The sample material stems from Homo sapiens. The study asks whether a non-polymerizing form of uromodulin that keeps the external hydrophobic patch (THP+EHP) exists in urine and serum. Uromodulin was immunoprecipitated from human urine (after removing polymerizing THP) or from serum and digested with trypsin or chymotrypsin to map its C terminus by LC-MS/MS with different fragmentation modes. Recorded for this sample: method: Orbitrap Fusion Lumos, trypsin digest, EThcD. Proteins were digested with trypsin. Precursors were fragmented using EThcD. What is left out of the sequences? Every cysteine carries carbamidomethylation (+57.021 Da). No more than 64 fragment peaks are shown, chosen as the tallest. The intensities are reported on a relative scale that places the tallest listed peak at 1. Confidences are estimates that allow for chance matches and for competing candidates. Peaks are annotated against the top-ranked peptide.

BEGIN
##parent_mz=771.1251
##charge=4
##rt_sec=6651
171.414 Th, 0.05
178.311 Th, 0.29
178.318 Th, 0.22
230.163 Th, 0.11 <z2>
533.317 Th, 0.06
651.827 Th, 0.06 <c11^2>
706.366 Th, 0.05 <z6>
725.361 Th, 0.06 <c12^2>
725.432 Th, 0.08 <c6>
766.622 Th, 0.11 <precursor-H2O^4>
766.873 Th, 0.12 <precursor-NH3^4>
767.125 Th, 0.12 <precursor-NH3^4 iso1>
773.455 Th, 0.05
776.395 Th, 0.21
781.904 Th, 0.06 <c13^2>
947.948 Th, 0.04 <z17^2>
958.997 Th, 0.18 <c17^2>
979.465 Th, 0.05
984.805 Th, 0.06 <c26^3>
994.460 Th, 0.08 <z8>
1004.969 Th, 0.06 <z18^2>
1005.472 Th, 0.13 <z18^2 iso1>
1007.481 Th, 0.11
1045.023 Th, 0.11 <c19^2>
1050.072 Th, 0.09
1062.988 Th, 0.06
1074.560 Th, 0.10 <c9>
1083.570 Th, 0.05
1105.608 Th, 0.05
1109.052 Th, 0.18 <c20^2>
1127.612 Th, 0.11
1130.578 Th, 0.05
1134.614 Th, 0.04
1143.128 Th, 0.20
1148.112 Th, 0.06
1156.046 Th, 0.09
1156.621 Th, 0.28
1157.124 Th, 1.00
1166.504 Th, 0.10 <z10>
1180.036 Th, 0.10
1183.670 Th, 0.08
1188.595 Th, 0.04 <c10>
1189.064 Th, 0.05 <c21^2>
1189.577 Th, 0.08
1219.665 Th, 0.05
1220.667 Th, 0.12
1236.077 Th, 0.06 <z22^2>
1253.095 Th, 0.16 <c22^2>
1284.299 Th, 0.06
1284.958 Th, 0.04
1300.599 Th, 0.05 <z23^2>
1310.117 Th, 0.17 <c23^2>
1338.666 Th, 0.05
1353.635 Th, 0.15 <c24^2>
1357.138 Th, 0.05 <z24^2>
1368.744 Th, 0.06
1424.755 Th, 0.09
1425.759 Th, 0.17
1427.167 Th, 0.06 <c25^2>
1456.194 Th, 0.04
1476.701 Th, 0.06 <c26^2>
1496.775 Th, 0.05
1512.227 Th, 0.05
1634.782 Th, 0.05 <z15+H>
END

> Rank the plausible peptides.
SKHLEISFDNNFLIPSGDGQCQNSFVK [near certain, 99%]

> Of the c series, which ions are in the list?
c6, c9, c10, c11, c12, c13, c17, c19, c20, c21, c22, c23, c24, c25 and c26.

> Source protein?
Cubilin (CUBN, O60494), residues 2840 to 2866.